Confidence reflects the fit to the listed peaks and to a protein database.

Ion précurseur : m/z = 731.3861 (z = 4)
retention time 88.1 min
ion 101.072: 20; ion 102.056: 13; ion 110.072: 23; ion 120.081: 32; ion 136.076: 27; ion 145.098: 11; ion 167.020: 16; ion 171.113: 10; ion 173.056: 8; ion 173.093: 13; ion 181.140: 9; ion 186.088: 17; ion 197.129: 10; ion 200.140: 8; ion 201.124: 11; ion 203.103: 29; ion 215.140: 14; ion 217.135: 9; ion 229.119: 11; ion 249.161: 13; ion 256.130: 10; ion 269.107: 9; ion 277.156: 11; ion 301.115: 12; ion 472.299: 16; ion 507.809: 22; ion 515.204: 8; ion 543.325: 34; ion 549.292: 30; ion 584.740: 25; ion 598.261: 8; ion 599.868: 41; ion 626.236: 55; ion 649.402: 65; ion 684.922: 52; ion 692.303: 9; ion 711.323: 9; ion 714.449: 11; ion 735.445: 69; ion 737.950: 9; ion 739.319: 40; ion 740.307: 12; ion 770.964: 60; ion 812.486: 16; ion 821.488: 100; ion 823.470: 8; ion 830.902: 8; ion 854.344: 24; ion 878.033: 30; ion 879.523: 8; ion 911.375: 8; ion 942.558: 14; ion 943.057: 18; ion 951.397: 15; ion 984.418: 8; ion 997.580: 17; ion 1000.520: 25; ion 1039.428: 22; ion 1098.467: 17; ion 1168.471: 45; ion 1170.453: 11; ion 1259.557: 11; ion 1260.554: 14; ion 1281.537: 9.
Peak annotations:
ion	m/z
y1 +R[+6.0201]	181.140
y4 +PPP	472.299
y8 2+	507.809
y9 2+ +A	543.325
y10 2+ +L	599.868
y11 2+ +V	649.402
y12 2+ +A	684.922
y13 2+ +T	735.445
y14 2+ +A	770.964
y15 2+ +T	821.488
y16 2+ +I	878.033
y17 2+ +E	942.558
b2 +HM	269.107
b6	626.236
b7 +I	739.319
b8 +D	854.344
b9 +G	911.375
b10 +Q	1039.428
b11 +E	1168.471
b11 2+	584.740
y6-NH3	714.449
y8-NH3	997.580
y15-H2O 2+	812.486
a7	711.323
internal-TA-CO	145.098
internal-AV	171.113
internal-DG	173.056
internal-TA	173.093
internal-GQ	186.088
internal-IT-H2O	197.129
internal-ID-CO	201.124
internal-IT	215.140
internal-ID	229.119
internal-DGQ	301.115
imm. Q	101.072
imm. E	102.056
imm. H	110.072
y17 2+ iso1	943.057
Candidate: HMDGGQIDGQEITATAVLAPWPR[+6.0201]PPPR[+6.0201]
Probability: 0.99
Elemental formula: C116[13C]12H200N38O38S | Cleavages seen: 17 of 26 | Protein: RNA-binding protein with serine-rich domain 1 (RNPS1, Q15287) | Residues the ladder does not order: H1-M2, D3-Q6, P20-R23

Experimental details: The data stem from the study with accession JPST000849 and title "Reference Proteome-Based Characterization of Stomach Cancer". The sample was prepared from Homo sapiens. Quantitative proteomic characterization of stomach (gastric) cancer cell lines using a SILAC-labelled reference proteome as an internal standard. Several gastric cancer cell lines (SNU-1, SNU-5, SNU-16, MKN-45, MKN-74) were analysed with replicates and peptide fractionation. Conditions of this sample: strain: SNU-16; material: cells; health: stomach cancer; fraction: fraction 6. Proteins were digested with trypsin. Fragment spectra were generated by HCD and measured on Q Exactive.